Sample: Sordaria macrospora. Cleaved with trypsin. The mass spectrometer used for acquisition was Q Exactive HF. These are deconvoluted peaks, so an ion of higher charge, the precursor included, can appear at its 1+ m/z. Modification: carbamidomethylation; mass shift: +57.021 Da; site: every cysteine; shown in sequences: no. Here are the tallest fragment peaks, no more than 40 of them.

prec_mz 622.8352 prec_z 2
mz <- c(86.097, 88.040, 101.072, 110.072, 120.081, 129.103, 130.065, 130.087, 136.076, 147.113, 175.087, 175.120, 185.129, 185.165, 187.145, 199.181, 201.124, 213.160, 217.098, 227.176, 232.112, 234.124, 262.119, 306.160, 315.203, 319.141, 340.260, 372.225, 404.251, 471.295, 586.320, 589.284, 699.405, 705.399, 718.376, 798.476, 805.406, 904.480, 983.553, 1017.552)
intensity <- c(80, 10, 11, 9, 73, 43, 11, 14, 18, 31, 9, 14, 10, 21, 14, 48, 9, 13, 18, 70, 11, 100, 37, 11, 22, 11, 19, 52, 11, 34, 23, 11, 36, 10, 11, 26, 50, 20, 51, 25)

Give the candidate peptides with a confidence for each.
* NFGQVIDVGPAK | 99%

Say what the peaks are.
a2 234.12
imm. L/I 86.10
imm. F 120.08
y4 372.23
y10 983.55
y1-H2O 129.10
b2 262.12
y7 699.41
y5 471.30
y1 147.11
y8 798.48
y6 586.32
y3 315.20
int(VI-CO) 185.17
y1-NH3 130.09
int(VI) 213.16
imm. Q 101.07
b3 319.14
imm. D 88.04
y2-NH3 201.12

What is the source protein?
aldehyde dehydrogenase (NAD(+)) (SMACR_06449, A0A8S8ZH80), residues 185 to 196.

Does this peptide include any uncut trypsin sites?
No missed sites.

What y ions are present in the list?
y1, y3, y4, y5, y6, y7, y8 and y10.